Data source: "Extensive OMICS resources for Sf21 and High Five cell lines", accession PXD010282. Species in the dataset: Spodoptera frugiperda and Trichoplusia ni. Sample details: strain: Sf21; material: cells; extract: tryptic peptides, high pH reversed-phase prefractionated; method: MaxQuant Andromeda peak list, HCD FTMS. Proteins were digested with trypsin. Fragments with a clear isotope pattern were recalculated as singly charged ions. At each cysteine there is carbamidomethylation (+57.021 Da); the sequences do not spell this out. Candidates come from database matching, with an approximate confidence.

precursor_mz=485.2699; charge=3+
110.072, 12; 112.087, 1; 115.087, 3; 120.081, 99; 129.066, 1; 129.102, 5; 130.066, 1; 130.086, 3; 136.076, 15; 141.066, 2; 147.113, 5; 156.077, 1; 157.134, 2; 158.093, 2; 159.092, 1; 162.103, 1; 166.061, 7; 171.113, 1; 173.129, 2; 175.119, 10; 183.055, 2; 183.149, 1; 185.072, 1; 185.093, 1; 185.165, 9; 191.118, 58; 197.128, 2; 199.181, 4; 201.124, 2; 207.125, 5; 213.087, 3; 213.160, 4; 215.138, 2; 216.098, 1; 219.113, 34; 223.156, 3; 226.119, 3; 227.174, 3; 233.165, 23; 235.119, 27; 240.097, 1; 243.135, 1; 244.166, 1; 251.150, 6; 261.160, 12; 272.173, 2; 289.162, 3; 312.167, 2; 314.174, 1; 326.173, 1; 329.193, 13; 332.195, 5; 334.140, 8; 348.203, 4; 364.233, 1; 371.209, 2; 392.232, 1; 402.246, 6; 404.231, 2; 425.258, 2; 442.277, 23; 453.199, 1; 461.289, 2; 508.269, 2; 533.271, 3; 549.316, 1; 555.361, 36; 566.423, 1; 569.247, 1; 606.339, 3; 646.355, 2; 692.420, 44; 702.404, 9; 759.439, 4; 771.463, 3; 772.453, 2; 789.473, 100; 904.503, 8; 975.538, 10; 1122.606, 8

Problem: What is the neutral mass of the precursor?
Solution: 1452.788 Da, calculated as (m/z − 1.00728) × 3.

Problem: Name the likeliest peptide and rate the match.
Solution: AFIFADPHLLGPR
ID confidence: 99%

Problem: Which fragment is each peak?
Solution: 110.072 imm. H; 112.087 imm. R-NH3; 120.081 imm. F; 158.093 y1-NH3; 171.113 internal LG; 175.119 y1; 185.093 internal DP-CO; 191.118 a2; 199.181 internal LL-CO; 207.125 internal PH-CO; 213.087 internal DP; 219.113 b2; 223.156 internal HL-CO; 227.174 internal LL; 233.165 internal FI-CO; 235.119 internal PH; 251.150 internal HL; 261.160 internal FI; 272.173 y2; 312.167 y3-NH3; 329.193 y3; 332.195 b3; 334.140 internal FAD; 348.203 internal PHL; 364.233 internal HLL; 442.277 y4; 461.289 internal PHLL; 555.361 y5; 692.420 y6; 772.453 y7-NH3; 789.473 y7; 904.503 y8; 975.538 y9; 1122.606 y10

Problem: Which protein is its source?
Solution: Metallophosphoesterase 1 homolog (LOC118274530, A0A9R0EP72, Spodoptera frugiperda), residues 51 to 63 (shared; other genes: 1).

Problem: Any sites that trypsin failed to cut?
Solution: No site was missed.